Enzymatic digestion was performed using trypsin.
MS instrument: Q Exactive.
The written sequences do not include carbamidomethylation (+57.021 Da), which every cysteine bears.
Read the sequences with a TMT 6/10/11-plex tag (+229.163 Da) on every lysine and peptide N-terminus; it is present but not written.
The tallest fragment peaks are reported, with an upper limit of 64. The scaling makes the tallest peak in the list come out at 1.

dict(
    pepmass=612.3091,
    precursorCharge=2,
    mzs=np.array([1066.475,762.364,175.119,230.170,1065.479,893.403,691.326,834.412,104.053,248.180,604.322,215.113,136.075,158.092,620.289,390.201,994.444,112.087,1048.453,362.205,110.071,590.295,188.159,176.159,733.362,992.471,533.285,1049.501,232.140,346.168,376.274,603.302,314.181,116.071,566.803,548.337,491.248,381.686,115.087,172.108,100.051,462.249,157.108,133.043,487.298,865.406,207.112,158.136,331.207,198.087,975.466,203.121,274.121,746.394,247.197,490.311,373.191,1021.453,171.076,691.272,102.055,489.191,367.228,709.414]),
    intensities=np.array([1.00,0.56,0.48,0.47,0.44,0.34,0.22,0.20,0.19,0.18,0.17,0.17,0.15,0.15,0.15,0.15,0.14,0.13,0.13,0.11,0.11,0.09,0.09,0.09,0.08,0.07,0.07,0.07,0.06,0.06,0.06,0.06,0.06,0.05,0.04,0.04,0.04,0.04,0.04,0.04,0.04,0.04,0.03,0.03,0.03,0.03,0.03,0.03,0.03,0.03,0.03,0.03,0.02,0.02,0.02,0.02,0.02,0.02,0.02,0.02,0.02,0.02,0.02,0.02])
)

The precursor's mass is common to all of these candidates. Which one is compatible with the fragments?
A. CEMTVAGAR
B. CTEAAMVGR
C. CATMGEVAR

B, namely CTEAAMVGR. How many b and y ions does each candidate match? 4 for A, 16 for B and 4 for C.

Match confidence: near certain, 99%
Assignments:
ion	m/z
imm E	102.055
imm M	104.053
imm R-NH3	112.087
imm C(cam)	133.043
y1-H2O	157.108
y1-NH3	158.092
y1	175.119
y2-NH3	215.113
cleaved tag	230.170
y2	232.140
internal-AAM	274.121
y3-NH3	314.181
y3	331.207
a1	362.205
internal-AAMV	373.191
b1	390.201
y4	462.249
b2	491.248
y5	533.285
precursor-H2O 2+	603.302
y6	604.322
b3	620.289
b4	691.326
y7	733.362
b5	762.364
y8	834.412
a6	865.406
b6	893.403
b7	992.471
b8	1049.501